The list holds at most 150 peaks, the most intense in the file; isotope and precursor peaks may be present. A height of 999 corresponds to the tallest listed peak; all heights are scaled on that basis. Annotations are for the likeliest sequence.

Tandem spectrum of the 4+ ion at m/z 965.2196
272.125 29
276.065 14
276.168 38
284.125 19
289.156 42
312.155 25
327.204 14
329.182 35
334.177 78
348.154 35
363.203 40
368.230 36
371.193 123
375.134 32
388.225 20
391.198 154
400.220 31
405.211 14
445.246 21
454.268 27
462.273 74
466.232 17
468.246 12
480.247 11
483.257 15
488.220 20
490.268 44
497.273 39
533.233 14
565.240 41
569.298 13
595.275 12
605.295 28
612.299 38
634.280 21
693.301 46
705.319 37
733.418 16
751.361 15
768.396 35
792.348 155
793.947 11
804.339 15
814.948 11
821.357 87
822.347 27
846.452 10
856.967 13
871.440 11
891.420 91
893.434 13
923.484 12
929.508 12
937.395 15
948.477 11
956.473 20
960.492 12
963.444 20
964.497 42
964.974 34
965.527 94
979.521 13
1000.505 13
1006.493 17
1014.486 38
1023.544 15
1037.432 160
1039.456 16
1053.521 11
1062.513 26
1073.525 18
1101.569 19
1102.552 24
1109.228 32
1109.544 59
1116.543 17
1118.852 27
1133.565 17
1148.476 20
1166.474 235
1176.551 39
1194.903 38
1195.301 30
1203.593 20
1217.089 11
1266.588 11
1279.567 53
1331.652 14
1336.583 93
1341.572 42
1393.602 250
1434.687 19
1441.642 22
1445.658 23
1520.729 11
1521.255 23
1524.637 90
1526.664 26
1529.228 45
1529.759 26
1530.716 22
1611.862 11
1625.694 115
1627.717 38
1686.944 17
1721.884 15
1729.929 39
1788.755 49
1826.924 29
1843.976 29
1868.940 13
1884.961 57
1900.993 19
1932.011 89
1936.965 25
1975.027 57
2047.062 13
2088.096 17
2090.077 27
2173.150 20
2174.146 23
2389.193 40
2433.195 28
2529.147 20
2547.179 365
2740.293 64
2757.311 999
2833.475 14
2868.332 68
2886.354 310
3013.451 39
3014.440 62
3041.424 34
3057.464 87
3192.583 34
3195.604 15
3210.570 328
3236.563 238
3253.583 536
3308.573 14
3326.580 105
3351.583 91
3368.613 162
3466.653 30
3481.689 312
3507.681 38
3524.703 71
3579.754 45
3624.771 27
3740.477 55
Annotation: 276.168 y2 +TR, 405.211 y3 +E, 565.240 y4 +C[Carbamidomethyl], 693.301 y5 +Q, 821.357 y6 +Q, 1037.432 y8 +TD, 1166.474 y9 +E, 1279.567 y10 +I, 1336.583 y11 +G, 1393.602 y12 +G, 1524.637 y13 +M, 1625.694 y14 +T, 1788.755 y15 +Y, 2547.179 y22, 2757.311 y24 +PI, 2886.354 y25 +E, 3057.464 y26 +K[Carbamyl], 1529.228 y26^2, 3253.583 y28 +PV, 3368.613 y29 +D, 3524.703 y31 +GV, 334.177 b3 +AYV, 391.198 b4 +G, 490.268 b5 +V, 605.295 b6 +D, 1101.569 b10, 1194.903 b32^3, 804.339 y6-NH3, 1148.476 y9-H2O, 2529.147 y22-H2O, 2740.293 y24-NH3, 2868.332 y25-H2O, 1434.687 y25-H2O^2, 1520.729 y26-NH3^2, 3236.563 y28-NH3, 3351.583 y29-NH3, 3507.681 y31-NH3, 363.203 a4, 462.273 a5, 272.125 internal GVD, 312.155 internal VDP, 368.230 internal PVK[Carbamyl], 371.193 internal VGVD, 400.220 internal VK[Carbamyl]E, 483.257 internal DPVK[Carbamyl], 497.273 internal PVK[Carbamyl]E
Candidate: AYVGVDPVK[Carbamyl]EPIPVRPTAHYTMGGIETDQQC[Carbamidomethyl]ETR [90%]
Modifications: carbamylation on K9 and carbamidomethylation on C31
Formula: C166H261N47O55S2
Theoretical neutral mass: 3856.8513 Da
Mass error: -0.5 ppm
Bond coverage: 21 of 33
Neutral mass: 3856.849 Da
Order not shown by the fragments: A1-V3, P7-V8, P11-I12, P13-H19, T27-D28, T33-R34

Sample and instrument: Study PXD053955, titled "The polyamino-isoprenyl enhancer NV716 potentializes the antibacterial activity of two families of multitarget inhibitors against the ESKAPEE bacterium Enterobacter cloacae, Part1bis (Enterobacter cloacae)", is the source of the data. This sample is of Enterobacter cloacae origin. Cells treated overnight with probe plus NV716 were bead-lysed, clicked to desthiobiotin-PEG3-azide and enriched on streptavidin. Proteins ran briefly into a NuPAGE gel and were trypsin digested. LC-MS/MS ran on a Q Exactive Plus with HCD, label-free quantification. Recorded for this sample: strain: ATCC 23355; material: cell lysate; extract: streptavidin enrichment of click-labelled proteins. Digestion enzyme: trypsin. Recorded on Q Exactive Plus. Multiply charged fragments may be listed at their singly charged m/z, since the data were charge-deconvoluted.